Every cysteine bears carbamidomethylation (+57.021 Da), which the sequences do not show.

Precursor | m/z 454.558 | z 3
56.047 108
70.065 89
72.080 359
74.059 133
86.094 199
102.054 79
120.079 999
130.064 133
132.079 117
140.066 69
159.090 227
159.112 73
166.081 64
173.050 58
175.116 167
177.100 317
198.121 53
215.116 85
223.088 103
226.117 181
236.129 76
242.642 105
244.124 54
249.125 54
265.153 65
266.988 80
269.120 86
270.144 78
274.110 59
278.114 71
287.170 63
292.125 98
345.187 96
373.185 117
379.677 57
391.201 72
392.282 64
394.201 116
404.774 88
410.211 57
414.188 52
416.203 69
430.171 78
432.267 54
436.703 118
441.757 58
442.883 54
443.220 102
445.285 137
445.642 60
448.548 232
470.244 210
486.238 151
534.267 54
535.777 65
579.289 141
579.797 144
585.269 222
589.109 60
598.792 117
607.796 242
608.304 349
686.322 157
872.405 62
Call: FGSVVWTDGTHR, probability 0.99
Formula: C61H88N18O18 | Explained intensity: 52% | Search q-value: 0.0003 | Protein: Subtilisin-like protease (L484_008170, W9SXT6) | Observed mass: 1360.652 Da
Annotated peaks: 72.080 [immonium V], 74.059 [immonium T], 120.079 [immonium F], 159.090 [immonium W], 175.116 [y1], 177.100 [a2], 292.125 [b3], 373.185 [b4-18], 391.201 [b4], 436.703 [y7^2+], 448.548 [parent-18^3+], 470.244 [y4], 486.238 [y8^2+], 535.777 [y9^2+], 579.289 [y10^2+], 585.269 [y5], 598.792 [y11-18^2+], 607.796 [y11^2+], 686.322 [y6], 872.405 [y7]

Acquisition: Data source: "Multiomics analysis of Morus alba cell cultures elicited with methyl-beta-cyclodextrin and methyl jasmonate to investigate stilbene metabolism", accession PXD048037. Origin (species): Morus alba. Sample details: material: suspension culture cells; extract: total protein, phenol extraction, tryptic digest. The proteins were cleaved with trypsin. Instrument and fragmentation method: 6550 iFunnel Q-TOF LC/MS, CID.